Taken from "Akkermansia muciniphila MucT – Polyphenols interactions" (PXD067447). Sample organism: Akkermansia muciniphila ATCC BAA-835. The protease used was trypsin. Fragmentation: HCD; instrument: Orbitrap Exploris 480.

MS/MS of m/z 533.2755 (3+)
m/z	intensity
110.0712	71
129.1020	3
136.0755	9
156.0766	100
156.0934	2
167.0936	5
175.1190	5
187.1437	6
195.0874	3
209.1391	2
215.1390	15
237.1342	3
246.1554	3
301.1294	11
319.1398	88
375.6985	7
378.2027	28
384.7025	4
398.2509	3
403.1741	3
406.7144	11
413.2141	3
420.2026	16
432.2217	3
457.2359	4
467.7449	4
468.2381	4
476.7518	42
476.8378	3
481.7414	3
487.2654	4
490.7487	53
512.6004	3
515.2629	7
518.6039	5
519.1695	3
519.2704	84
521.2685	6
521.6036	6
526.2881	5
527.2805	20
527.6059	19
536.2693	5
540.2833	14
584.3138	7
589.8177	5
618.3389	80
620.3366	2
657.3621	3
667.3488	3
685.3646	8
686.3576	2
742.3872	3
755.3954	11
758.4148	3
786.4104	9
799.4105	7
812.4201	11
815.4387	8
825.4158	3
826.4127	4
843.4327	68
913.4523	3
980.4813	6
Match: RLQEGTTGHVVC[+71.0371]AR [0.90]
PTMs: propionamide on C12
Molecular formula: C65H112N24O21S
Theoretical neutral mass: 1596.8155 Da
Precursor error: -6.7 ppm
Backbone bonds with an ion: 11 of 13
Source protein: Uncharacterized protein (Amuc_1086, B2UR27)
Position in protein: 22-35
Assigned peaks: y_4+ (519.27), y_5+ (618.34), immonium H (110.07), b_8+ (843.43), b_9++ (490.75), y_6++ (378.20), precursor-H2O+++ (527.28), precursor-NH3+++ (527.61), y_3+ (420.20), b_10++ (540.28), y_7+ (812.42), y_6+ (755.40), y_7++ (406.71), b_7+ (786.41), b_6+ (685.36), a_8+ (815.44), b_5+ (584.31), precursor++ (799.41), b_9+ (980.48), y_1+ (175.12), b_11++ (589.82), int. GH-CO (167.09), y_10++ (536.27), b_7-H2O++ (384.70), y_8++ (457.24), b_8-NH3+ (826.41), b_3+ (398.25), int. GH (195.09), b_9-H2O++ (481.74), int. HV (237.13), y_3-NH3+ (403.17), b_8-H2O+ (825.42), a_7+ (758.41), y_2+ (246.16), b_8-H2O++ (413.21), b_6-H2O+ (667.35), int. HV-CO (209.14)